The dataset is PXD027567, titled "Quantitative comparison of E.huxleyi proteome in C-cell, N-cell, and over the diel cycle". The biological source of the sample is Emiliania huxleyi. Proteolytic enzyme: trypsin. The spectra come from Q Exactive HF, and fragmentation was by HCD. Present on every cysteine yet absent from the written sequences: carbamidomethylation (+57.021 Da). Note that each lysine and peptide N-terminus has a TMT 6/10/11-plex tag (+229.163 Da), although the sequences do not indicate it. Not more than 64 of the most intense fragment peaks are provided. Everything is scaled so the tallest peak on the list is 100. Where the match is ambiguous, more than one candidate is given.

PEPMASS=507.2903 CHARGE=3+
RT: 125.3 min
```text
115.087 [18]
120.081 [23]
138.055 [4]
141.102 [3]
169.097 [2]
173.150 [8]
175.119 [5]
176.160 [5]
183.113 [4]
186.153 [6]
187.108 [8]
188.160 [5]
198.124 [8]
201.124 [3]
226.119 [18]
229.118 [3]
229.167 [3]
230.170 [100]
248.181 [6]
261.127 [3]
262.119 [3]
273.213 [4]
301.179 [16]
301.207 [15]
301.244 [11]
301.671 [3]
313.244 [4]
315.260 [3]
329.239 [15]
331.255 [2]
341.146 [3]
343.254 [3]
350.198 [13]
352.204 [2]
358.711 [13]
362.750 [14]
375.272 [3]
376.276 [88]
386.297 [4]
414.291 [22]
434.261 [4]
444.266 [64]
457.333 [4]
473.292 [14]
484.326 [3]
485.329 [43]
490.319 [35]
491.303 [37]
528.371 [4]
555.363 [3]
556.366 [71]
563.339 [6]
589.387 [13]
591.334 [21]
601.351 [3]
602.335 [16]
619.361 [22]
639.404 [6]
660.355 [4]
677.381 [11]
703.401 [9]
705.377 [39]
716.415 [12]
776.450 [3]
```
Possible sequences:
  VDFNVPQDK - firm, 99%
Chemical formula: C63[13C]8H112N14[15N]2O20
Mass error: +2.8 ppm
Explained intensity: 60%
Bonds covered: 8 of 8
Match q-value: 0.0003
Observed mass: 1518.849 Da
Order taken from the database: none
Peak assignments: Imm-F = 120.081, PQ-CO internal = 198.124, PQ internal = 226.119, tag ion = 230.170, FN internal = 262.119, y3-H2O 2+ = 301.179, a1 = 301.244, y3-NH3 2+ = 301.671, b1 = 329.239, PQD internal = 341.146, y4-NH3 2+ = 350.198, y4 2+ = 358.711, y1 = 376.276, b2 = 444.266, y2-H2O = 473.292, y2 = 491.303, a3 = 563.339, b3 = 591.334, y3-H2O = 601.351, y3-NH3 = 602.335, y3 = 619.361, a4 = 677.381, b4 = 705.377, y4 = 716.415
Likely co-fragmented peptide: AIAAM[Oxidation]LDVNK, 3+, precursor 507.30. Ions: b2 = 414.291, b3 = 485.329, y2 = 490.319, b4 = 556.366, y3 = 589.387, b5 = 703.401